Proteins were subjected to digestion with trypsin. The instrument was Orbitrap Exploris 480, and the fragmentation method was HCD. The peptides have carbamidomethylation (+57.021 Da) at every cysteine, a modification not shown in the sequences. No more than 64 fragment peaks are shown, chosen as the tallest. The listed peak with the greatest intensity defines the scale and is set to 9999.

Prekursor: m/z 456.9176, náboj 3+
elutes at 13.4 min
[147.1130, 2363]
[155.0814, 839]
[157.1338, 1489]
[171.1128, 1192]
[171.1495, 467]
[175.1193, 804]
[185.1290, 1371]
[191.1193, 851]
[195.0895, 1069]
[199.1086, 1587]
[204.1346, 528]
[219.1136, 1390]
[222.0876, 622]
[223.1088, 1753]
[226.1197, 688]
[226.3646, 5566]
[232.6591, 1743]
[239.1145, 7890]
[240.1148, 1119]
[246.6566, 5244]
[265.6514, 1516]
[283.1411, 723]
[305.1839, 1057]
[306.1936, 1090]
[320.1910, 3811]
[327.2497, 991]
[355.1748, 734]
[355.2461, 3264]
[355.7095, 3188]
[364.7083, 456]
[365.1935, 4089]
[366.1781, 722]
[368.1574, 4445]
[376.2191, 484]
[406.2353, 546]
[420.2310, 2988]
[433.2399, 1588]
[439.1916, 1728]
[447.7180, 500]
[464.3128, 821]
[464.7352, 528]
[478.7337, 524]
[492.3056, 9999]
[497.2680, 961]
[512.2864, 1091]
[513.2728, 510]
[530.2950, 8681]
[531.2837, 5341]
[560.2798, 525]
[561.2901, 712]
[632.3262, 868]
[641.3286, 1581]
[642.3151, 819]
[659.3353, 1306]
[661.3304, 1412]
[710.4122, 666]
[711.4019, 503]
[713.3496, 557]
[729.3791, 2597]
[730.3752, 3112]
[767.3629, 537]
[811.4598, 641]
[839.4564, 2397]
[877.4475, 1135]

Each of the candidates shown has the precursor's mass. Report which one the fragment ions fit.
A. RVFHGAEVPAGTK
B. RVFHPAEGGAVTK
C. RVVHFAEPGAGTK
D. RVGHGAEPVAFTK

It's C: RVVHFAEPGAGTK. Match counts for b and y ions: 5 for A, 2 for B, 18 for C and 2 for D.

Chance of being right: 0.99
Assignments:
y1: 147.1130
internal PG: 155.0814
internal FA-CO: 191.1193
internal FA: 219.1136
internal PGA: 226.1197
b4^2+: 246.6566
y6^2+: 265.6514
internal PGAG: 283.1411
y3: 305.1839
b5^2+: 320.1910
a3: 327.2497
b3: 355.2461
b6^2+: 355.7095
y4: 376.2191
b7^2+: 420.2310
y5: 433.2399
a4: 464.3128
b4: 492.3056
b9^2+: 497.2680
y6-H2O: 512.2864
y6-NH3: 513.2728
y6: 530.2950
y7-H2O: 641.3286
y7-NH3: 642.3151
y7: 659.3353
b6: 710.4122
y8-NH3: 713.3496
y8: 730.3752
a7: 811.4598
b7: 839.4564
y9: 877.4475